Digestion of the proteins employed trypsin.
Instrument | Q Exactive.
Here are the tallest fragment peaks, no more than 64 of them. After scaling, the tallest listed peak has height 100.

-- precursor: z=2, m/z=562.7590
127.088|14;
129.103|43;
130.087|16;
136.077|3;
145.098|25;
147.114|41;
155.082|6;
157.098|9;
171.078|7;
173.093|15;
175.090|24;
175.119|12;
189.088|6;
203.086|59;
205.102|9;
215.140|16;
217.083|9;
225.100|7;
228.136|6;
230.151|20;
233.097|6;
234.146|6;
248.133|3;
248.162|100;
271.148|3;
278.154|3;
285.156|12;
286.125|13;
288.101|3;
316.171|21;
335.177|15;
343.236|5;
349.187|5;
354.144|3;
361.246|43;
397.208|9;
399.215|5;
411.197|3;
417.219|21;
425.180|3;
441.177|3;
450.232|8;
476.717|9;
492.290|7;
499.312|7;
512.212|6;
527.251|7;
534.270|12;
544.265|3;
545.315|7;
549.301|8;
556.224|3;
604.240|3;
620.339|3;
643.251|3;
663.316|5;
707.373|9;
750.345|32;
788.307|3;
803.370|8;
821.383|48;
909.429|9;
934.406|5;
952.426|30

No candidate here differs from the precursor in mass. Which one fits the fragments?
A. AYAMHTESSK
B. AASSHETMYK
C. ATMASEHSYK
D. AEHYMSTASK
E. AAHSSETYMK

Answer: C

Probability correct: 0.99
Annotated peaks: {"821.383": "y7", "129.103": "y1-H2O", "147.114": "y1", "750.345": "y6", "952.426": "y8", "145.098": "a2", "130.087": "y1-NH3", "173.093": "b2", "286.125": "b3-H2O", "534.270": "y4", "397.208": "y3", "476.717": "y8^2", "803.370": "y7-H2O", "155.082": "b2-H2O", "663.316": "y5", "934.406": "y8-H2O", "136.077": "immonium Y", "354.144": "int. SEH", "411.197": "y7^2", "425.180": "int. ASEH", "441.177": "int. SEHS"}